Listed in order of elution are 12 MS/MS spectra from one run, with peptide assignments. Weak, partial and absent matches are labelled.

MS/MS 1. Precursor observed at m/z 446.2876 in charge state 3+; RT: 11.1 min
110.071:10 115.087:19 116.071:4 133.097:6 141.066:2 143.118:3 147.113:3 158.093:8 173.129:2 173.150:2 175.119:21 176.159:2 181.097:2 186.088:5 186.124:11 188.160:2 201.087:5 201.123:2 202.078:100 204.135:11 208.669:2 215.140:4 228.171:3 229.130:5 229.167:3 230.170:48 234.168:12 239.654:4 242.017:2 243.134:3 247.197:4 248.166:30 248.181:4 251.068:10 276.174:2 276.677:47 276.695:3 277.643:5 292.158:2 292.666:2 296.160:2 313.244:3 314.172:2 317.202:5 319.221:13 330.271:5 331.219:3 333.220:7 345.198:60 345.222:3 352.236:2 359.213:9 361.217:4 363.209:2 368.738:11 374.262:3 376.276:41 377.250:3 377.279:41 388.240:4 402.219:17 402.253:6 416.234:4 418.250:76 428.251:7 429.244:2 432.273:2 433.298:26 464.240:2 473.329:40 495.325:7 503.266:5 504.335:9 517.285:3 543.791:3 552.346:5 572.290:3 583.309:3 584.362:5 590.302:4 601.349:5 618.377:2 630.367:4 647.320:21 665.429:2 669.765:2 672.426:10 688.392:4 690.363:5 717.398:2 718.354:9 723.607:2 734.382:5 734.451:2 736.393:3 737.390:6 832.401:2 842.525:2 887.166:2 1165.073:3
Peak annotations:
110.07	imm(H)
230.17	whole tag
239.65	b2-17^2+
248.17	b2^2+
276.68	b3^2+
330.27	a1
333.22	b4^2+
368.74	b5^2+
376.28	y1
473.33	y2
495.33	b2
552.35	b3
584.36	y3-17
665.43	b4
672.43	y4
842.53	y6
Best candidate: [TMT6plex]-KHGIAQPK[TMT6plex] [40%] or K[TMT6plex]HGIAQPK[TMT6plex] [25%] or anything else [35%]

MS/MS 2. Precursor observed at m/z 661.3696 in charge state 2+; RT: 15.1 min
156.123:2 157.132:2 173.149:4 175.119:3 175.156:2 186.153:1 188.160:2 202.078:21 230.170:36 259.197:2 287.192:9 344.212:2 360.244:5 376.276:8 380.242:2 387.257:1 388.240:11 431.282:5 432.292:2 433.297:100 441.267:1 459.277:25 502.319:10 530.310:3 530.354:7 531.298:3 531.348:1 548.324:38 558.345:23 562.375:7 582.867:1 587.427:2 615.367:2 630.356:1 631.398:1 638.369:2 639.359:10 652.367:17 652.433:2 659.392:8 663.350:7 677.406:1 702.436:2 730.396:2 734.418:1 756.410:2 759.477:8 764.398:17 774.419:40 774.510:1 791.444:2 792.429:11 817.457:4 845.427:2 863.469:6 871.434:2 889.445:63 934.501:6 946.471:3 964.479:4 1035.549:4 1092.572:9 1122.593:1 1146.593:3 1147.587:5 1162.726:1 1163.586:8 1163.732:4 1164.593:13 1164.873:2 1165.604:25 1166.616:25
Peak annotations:
230.17	whole tag
259.20	a1
287.19	b1
360.24	a2
376.28	y1
388.24	b2
431.28	a3
433.30	y2
441.27	b3-18
459.28	b3
530.31	y3-18
530.35	a4
531.30	y3-17
548.32	y3
558.35	b4
631.40	a5
652.37	parent-18^2+
659.39	b5
663.35	y4
756.41	b6-18
764.40	y5
774.42	b6
863.47	y6
871.43	b7-18
889.45	b7
934.50	y7
946.47	b8
1035.55	y8
Best candidate: [TMT6plex]-GTAVTDN[Deamidated]GK[TMT6plex] [99%]
Mods: a TMT 6/10/11-plex tag on the N-terminus, deamidation on N7 and a TMT 6/10/11-plex tag on K9; Theoretical neutral mass: 1320.7291 Da; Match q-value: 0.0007

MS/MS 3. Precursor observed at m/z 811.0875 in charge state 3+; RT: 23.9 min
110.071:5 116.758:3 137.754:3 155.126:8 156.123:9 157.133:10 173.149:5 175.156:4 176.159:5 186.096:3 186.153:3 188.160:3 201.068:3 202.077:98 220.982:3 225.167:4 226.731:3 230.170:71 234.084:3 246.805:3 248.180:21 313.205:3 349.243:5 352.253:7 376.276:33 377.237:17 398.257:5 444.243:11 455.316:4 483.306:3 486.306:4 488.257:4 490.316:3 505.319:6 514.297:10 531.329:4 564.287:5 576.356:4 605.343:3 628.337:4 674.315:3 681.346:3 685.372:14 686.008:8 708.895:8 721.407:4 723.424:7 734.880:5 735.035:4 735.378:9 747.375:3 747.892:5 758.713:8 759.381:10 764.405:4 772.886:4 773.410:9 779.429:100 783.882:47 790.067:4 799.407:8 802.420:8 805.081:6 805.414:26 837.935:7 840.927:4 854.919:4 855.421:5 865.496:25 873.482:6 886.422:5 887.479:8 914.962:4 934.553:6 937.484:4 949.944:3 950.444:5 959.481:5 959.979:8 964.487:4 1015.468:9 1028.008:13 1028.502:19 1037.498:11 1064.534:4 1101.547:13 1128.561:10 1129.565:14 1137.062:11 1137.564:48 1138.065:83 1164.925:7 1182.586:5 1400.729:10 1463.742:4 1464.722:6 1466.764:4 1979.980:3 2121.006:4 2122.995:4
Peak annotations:
110.07	imm(H)
230.17	whole tag
349.24	a1
376.28	y1
377.24	b1
486.31	a2
505.32	y2
514.30	b2
576.36	y3
628.34	b3
708.90	y9^2+
723.42	y4
764.41	y10-18^2+
773.41	y10^2+
783.88	b9^2+
805.08	parent-18^3+
805.41	parent-17^3+
837.94	y11^2+
854.92	b11^2+
855.42	b11^2+ isotope
865.50	y6
886.42	b5
959.48	y13^2+
959.98	y13^2+ isotope
1015.47	b6
1028.01	y14^2+
1028.50	b14^2+
Best candidate: [TMT6plex]-FHNEEEK[TMT6plex]GDAAFAEK[TMT6plex] + a sodium ion in place of a proton (+21.982 Da) (site open) [90%]
From protein: Phosphoglycerate kinase (pgk, A0A411DS32)

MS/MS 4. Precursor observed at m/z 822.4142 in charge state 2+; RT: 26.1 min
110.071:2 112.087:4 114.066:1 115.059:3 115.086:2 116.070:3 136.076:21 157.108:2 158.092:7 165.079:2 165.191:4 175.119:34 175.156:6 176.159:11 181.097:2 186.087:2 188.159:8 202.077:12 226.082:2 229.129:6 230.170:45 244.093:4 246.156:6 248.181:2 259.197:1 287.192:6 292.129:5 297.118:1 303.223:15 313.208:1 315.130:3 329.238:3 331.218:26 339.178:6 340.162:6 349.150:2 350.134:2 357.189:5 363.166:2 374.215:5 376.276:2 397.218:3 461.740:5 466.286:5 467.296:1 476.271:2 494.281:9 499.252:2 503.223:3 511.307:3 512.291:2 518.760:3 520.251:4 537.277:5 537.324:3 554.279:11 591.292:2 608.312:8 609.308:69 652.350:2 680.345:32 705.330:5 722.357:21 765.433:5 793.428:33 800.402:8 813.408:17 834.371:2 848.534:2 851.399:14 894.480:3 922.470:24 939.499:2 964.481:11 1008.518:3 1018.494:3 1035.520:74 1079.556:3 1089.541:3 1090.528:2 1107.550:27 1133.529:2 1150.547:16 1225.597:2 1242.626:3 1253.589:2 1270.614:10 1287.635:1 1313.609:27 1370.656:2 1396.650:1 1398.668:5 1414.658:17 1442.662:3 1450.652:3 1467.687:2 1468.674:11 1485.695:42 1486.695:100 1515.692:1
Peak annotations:
112.09	imm(R-17)
136.08	imm(Y)
157.11	y1-18
158.09	y1-17
175.12	y1
186.09	int NA
226.08	int EN-18
229.13	y2-17
230.17	whole tag
244.09	int EN
246.16	y2
292.13	int YQ
297.12	int ENA-18
303.22	a1
315.13	int ENA
331.22	b1
349.15	int NAY
350.13	int YN[Deamidated]A
357.19	y3-17
363.17	int AYQ
374.22	y3
466.29	a2
476.27	b2-18
494.28	b2
520.25	y4-17
537.28	y4
591.29	b3-18
608.31	y5
609.31	b3
652.35	a4
680.35	b4
705.33	y6-17
722.36	y6
765.43	a5
793.43	b5
813.41	parent-18^2+
834.37	y7-17
851.40	y7
894.48	a6
922.47	b6
964.48	y8
1018.49	b7-18
1035.52	y9
1079.56	a8
1089.54	b8-18
1090.53	b8-17
1107.55	b8
1133.53	y10-17
1150.55	y10
1242.63	a9
1253.59	b9-17
1270.61	b9
1313.61	y11
1398.67	b10
Best candidate: [TMT6plex]-TYN[Deamidated]AIENAYQAR [99%]
Mods: a TMT 6/10/11-plex tag on the N-terminus and deamidation on N3; Theoretical neutral mass: 1642.8154 Da; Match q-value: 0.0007; From protein: RNA ligase (ATP) (EU348_14590, A0A411DPP0)

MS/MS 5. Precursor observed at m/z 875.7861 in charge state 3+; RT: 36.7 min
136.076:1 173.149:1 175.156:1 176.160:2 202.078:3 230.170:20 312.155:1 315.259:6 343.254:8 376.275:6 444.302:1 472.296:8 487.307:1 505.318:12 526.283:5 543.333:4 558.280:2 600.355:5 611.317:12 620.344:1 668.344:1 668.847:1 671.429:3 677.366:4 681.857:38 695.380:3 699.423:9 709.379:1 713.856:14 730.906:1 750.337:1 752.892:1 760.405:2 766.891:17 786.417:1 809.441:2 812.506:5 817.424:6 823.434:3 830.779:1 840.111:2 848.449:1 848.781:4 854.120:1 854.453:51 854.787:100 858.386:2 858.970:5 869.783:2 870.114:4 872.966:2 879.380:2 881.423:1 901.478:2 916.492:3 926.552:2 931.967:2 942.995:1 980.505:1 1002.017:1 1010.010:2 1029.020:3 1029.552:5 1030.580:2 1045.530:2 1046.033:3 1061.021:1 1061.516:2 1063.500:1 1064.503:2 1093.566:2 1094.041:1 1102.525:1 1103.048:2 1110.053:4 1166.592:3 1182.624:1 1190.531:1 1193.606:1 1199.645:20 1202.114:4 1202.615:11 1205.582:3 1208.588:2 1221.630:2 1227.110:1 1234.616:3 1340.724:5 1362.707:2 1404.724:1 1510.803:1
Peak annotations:
230.17	whole tag
315.26	a1
343.25	b1
376.28	y1
444.30	a2
472.30	b2
487.31	y2-18
505.32	y2
543.33	b3
600.36	b4
620.34	y3
671.43	a5
677.37	y4
699.42	b5
760.41	y5-64
812.51	b6
817.42	y6-64
854.45	parent-64^3+
854.79	parent-64^3+ isotope
869.78	parent-18^3+
870.11	parent-17^3+
881.42	y6
916.49	y7-64
926.55	b7
1093.57	y8
1221.63	b10
1340.72	y11-64
1404.72	y11
Best candidate: [TMT6plex]-IEAGVINTGDPVDIVGM[Oxidation]GDEK[TMT6plex] plus a sodium ion in place of a proton (+21.982 Da), site not determined [90%]
From protein: Elongation factor Tu (tuf, A0A1Z3W546)

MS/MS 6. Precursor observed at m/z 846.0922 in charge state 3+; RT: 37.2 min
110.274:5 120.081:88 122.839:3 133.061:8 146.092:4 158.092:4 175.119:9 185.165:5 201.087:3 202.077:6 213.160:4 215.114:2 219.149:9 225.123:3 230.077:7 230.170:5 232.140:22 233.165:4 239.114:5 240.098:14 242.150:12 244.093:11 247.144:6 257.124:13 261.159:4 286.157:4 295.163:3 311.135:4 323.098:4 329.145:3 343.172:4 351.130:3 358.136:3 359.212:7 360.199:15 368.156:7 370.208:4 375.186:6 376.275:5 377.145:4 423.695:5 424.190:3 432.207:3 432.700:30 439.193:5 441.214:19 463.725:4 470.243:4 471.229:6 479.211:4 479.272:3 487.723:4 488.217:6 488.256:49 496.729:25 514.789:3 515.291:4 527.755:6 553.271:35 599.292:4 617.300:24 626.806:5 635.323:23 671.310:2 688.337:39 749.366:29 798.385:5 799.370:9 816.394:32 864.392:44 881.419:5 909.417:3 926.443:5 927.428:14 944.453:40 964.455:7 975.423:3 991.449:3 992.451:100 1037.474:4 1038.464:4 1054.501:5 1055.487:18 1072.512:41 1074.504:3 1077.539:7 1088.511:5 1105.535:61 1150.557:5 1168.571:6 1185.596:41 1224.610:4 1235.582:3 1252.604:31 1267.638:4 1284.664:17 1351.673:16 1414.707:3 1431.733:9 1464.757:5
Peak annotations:
120.08	imm(F)
158.09	y1-17
175.12	y1
185.17	int VL-28
201.09	int AE
213.16	int VL
215.11	y2-17
219.15	int FV-28
230.08	int ND
230.17	whole tag
232.14	y2
233.17	int LF-28
242.15	int QL
244.09	int DQ
247.14	int FV
257.12	int QQ
261.16	int LF
311.14	int QAE-18
329.15	int QAE
343.17	y3-17
358.14	int NDQ
359.21	b1
360.20	y3
370.21	int LQQ
377.15	int FND
463.73	y8-18^2+
470.24	b2-18
471.23	y4-17
488.26	b2
527.76	y9-18^2+
599.29	y5-18
617.30	y5
635.32	b3
671.31	y6-17
688.34	y6
749.37	b4
798.39	y7-18
799.37	y7-17
816.39	y7
864.39	b5
926.44	y8-18
927.43	y8-17
944.45	y8
964.46	a6
975.42	b6-17
992.45	b6
1054.50	y9-18
1055.49	y9-17
1072.51	y9
1077.54	a7
1088.51	b7-17
1105.54	b7
1168.57	y10-17
1185.60	y10
1224.61	a8
1235.58	b8-17
1252.60	b8
1267.64	y11-17
1284.66	y11
1351.67	b9
1414.71	y12-17
1431.73	y12
1464.76	b10
Best candidate: [TMT6plex]-EEFNDQLFVLQQQAEQQGR [99%]
Mods: a TMT 6/10/11-plex tag on the N-terminus; Theoretical neutral mass: 2535.2557 Da; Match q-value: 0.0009

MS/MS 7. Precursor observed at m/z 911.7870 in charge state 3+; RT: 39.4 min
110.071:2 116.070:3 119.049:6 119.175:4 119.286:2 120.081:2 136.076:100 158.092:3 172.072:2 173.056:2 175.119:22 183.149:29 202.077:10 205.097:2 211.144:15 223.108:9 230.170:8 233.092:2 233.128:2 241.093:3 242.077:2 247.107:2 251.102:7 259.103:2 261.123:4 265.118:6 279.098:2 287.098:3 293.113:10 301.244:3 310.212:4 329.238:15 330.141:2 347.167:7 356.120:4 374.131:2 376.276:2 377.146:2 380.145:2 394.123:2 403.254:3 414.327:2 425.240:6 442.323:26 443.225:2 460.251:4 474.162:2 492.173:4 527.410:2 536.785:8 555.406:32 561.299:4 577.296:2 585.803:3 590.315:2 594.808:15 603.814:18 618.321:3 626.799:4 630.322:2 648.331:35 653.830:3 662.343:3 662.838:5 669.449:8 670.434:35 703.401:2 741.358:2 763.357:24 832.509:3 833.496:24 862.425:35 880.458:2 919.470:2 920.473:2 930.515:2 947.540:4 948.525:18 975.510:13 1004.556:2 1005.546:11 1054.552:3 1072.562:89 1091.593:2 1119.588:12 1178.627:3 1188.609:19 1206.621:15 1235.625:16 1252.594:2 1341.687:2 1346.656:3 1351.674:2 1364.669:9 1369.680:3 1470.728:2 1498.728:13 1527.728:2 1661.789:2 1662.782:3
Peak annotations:
136.08	imm(Y)
158.09	y1-17
172.07	int GN
173.06	int DG
175.12	y1
183.15	int PI-28
211.14	int PI
223.11	int SY-28
230.17	whole tag
233.09	int SY-18
233.13	int YP-28
241.09	int GNS-18
251.10	int SY
259.10	int GNS
261.12	int YP
265.12	int YE-28
279.10	int N[Deamidated]Y
287.10	int DGN
293.11	int YE
301.24	a1
310.21	int PIV
329.24	b1
330.14	y3-17
347.17	y3
374.13	int DGNS
380.15	int SYE
394.12	int N[Deamidated]YD
414.33	a2
425.24	int PIVD
442.32	b2
443.23	y4-17
460.25	y4
527.41	a3
536.79	y10^2+
555.41	b3
561.30	y5
618.32	y11^2+
630.32	y6-18
648.33	y6
670.43	b4
763.36	y7
833.50	b5
862.43	y8
930.52	b6-18
948.53	b6
975.51	y9
1005.55	b7
1054.55	y10-18
1072.56	y10
1091.59	a8
1119.59	b8
1178.63	a9
1188.61	b9-18
1206.62	b9
1235.63	y11
1341.69	a10
1346.66	y12-18
1351.67	b10-18
1364.67	y12
1369.68	b10
1470.73	a11
1498.73	b11
1527.73	y13
1661.79	b12
1662.78	b12 isotope
Best candidate: [TMT6plex]-VILN[Deamidated]YDGNSYEYPIVDSTIGDR [98%]
Mods: a TMT 6/10/11-plex tag on the N-terminus and deamidation on N4; Theoretical neutral mass: 2732.3384 Da; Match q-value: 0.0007

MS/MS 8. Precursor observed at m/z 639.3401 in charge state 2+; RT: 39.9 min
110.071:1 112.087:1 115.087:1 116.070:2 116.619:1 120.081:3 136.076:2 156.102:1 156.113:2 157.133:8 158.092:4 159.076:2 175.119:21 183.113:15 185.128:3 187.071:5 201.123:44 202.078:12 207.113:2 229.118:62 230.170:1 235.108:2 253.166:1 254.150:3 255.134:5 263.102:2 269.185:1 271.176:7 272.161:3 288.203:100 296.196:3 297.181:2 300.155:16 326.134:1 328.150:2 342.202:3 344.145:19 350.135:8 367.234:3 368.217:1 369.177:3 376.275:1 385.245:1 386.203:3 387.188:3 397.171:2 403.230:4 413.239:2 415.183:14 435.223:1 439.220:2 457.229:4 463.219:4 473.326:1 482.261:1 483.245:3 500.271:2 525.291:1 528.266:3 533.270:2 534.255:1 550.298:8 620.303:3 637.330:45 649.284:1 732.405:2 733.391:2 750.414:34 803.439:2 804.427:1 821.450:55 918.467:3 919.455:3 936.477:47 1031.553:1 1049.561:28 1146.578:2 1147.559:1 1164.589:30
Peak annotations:
112.09	imm(R-17)
120.08	imm(F)
157.13	int AL-28
158.09	y1-17
159.08	int DA-28
175.12	y1
185.13	int AL
187.07	int DA
201.12	a2
207.11	int SF-28
229.12	b2
235.11	int SF
254.15	int ALS-18
263.10	int FD
271.18	y2-17
272.16	int ALS
288.20	y2
300.16	int LDA
342.20	b3
344.15	int DLD
350.14	int SFD
386.20	y3-17
387.19	int DALS
403.23	y3
413.24	int LDAL
415.18	int DLDA
439.22	b4-18
457.23	b4
463.22	int LSFD
500.27	a5
528.27	b5
533.27	y4-17
550.30	y4
620.30	y5-17
637.33	y5
732.41	y6-18
733.39	y6-17
750.41	y6
803.44	y7-18
804.43	y7-17
821.45	y7
918.47	y8-18
919.46	y8-17
936.48	y8
1031.55	y9-18
1049.56	y9
1146.58	y10-18
1147.56	y10-17
1164.59	y10
Best candidate: IDLDALSFDLR [99%]
Mods: none; Theoretical neutral mass: 1276.6663 Da; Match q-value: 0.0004

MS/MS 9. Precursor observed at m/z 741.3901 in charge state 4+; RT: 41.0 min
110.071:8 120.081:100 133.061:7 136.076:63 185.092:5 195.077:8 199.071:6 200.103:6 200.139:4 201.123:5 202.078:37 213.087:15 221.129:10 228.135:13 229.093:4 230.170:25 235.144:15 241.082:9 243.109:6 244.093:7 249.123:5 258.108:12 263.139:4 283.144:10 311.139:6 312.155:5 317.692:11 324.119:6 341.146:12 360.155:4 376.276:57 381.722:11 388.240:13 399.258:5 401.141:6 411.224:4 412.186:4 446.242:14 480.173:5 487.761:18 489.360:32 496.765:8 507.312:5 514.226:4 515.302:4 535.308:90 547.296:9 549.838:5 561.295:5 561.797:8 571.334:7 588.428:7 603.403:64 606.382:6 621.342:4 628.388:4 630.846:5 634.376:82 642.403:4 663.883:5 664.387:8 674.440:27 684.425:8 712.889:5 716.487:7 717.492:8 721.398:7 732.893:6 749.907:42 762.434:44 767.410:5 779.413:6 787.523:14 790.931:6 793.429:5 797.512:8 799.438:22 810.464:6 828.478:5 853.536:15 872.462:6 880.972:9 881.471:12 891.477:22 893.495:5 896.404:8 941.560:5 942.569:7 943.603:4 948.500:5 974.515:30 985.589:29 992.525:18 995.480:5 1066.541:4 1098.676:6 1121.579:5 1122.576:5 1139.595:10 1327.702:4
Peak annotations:
120.08	imm(F)
136.08	imm(Y)
200.14	int VQ-28
221.13	int TF-28
228.14	int VQ
229.09	int NN
230.17	whole tag
235.14	int YV-28
249.12	int TF
258.11	int QE
263.14	int YV
283.14	int FY-28
311.14	int FY
376.28	y1
388.24	b2
401.14	int GDNN
412.19	int TFY
446.24	int AFVQ
489.36	y2
507.31	a3
515.30	y7-18^2+
535.31	b3
603.40	y3
606.38	a4
634.38	b4
674.44	y4
762.43	b5
787.52	y5
891.48	b6
974.52	b7-18
992.53	b7
1121.58	b8-18
1122.58	b8-17
1139.60	b8
Best candidate: [TMT6plex]-SAFVQETFYVGDNNLEMLANIK[TMT6plex] as its M+1 isotope [85%] or [TMT6plex]-SAFVQETFYVGDNN[Deamidated]LEMLANIK[TMT6plex] [10%] or [TMT6plex]-SAFVQETFYVGDN[Deamidated]NLEMLANIK[TMT6plex] [5%]
Mods: a TMT 6/10/11-plex tag on the N-terminus and a TMT 6/10/11-plex tag on K22; Theoretical neutral mass: 2960.5359 Da; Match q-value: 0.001; From protein: Large ribosomal subunit protein uL10 (rplJ, A0AAJ1R3V7)

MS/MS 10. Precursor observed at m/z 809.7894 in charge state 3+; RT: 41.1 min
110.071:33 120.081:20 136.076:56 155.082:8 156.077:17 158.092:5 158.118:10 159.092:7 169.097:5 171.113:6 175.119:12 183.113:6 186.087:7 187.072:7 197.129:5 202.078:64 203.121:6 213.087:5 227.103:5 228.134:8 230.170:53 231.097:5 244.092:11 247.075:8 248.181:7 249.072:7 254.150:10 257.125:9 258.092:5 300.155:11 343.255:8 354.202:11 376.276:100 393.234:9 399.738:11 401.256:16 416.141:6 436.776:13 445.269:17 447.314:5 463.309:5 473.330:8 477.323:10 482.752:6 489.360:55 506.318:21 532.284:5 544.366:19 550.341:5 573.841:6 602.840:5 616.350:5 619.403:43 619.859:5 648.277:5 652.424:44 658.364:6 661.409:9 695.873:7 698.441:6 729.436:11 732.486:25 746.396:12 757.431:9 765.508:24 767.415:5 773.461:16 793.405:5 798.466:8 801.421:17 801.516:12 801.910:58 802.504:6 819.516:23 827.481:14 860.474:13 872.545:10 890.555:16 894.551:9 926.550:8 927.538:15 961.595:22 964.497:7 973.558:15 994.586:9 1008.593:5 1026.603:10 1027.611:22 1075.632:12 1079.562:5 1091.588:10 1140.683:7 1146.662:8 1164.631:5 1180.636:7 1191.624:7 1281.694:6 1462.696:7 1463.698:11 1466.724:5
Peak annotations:
136.08	imm(Y)
230.17	whole tag
257.13	int AAN
376.28	y1
393.23	b1
416.14	int N[Deamidated]GNE
489.36	y2
506.32	b2
619.40	b3
652.42	y3
732.49	b4
765.51	y4
819.52	b5
872.55	b6-18
890.56	b6
894.55	y5
961.60	b7
1008.59	y6
1075.63	b8
1146.66	b9
1180.64	y8
1281.69	y9
Best candidate: [TMT6plex]-YLIISAANATN[Deamidated]GNELYIK[TMT6plex] [90%]
Mods: a TMT 6/10/11-plex tag on the N-terminus, deamidation on N11 and a TMT 6/10/11-plex tag on K18; Theoretical neutral mass: 2426.3463 Da

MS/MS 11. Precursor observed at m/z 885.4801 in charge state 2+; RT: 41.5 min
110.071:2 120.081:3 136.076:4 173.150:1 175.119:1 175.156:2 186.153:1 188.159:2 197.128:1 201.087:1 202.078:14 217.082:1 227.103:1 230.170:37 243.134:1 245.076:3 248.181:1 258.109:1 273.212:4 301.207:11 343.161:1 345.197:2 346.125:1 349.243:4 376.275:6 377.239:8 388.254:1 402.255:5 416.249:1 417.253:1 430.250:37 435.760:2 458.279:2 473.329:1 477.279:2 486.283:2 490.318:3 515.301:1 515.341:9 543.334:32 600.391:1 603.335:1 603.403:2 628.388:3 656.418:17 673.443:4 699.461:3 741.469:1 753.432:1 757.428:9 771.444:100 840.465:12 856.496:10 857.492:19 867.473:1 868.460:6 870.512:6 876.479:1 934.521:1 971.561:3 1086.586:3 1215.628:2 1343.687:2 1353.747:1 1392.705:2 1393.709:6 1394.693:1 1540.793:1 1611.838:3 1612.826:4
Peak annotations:
120.08	imm(F)
230.17	whole tag
349.24	a1
376.28	y1
377.24	b1
490.32	y2
603.34	b3
603.40	y3
934.52	y6
1392.71	y10
1393.71	y10 isotope
Best candidate: [TMT6plex]-FPETMMEALNK[TMT6plex] as its M+1 isotope [50%] or anything else [50%]

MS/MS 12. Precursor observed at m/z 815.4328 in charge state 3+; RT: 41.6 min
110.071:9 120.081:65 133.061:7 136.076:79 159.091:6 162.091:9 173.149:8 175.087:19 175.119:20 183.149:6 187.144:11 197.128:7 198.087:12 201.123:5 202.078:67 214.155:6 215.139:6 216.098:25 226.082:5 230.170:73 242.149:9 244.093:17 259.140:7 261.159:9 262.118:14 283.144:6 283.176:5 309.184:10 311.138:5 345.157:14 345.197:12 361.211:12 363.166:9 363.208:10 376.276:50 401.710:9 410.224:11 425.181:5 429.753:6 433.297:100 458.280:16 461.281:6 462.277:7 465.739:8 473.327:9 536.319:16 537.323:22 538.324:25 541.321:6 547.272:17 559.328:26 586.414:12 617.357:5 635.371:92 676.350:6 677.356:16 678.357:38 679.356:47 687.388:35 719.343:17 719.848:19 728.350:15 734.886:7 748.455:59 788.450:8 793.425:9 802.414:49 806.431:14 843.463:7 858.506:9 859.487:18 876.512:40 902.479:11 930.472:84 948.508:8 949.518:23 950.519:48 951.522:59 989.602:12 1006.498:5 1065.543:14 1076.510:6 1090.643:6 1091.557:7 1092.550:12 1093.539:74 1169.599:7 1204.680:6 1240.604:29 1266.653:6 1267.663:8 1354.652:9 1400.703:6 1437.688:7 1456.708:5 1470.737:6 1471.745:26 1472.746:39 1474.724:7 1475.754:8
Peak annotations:
120.08	imm(F)
136.08	imm(Y)
159.09	imm(W)
187.14	int LT-28
197.13	int LT-18
198.09	int NT-18
214.16	int LQ-28
215.14	int LT
216.10	int NT
230.17	whole tag
242.15	int LQ
244.09	int QD
262.12	int FN
283.14	int YF-28
311.14	int YF
345.16	int FNT-18
345.20	b1
363.17	int FNT
376.28	y1
425.18	int YFN
433.30	y2
458.28	b2
541.32	b3-18
559.33	b3
617.36	y3-18
635.37	y3
687.39	b4
748.46	y4
802.41	b5
859.49	y5-17
876.51	y5
902.48	a6
930.47	b6
989.60	y6
1065.54	a7
1076.51	b7-17
1090.64	y7
1093.54	b7
1204.68	y8
1240.60	b8
1354.65	b9
1437.69	b10-18
Best candidate: [TMT6plex]-DLTQDQYFNTLQLW[Oxidation]GK[TMT6plex] [90%]
Mods: a TMT 6/10/11-plex tag on the N-terminus, oxidation on W14 and a TMT 6/10/11-plex tag on K16; Theoretical neutral mass: 2443.2789 Da; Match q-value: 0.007

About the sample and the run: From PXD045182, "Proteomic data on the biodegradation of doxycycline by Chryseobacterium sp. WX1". Source species: Chryseobacterium sp. P567. enzyme=trypsin. Instrument and fragmentation method: Orbitrap Exploris 480, HCD.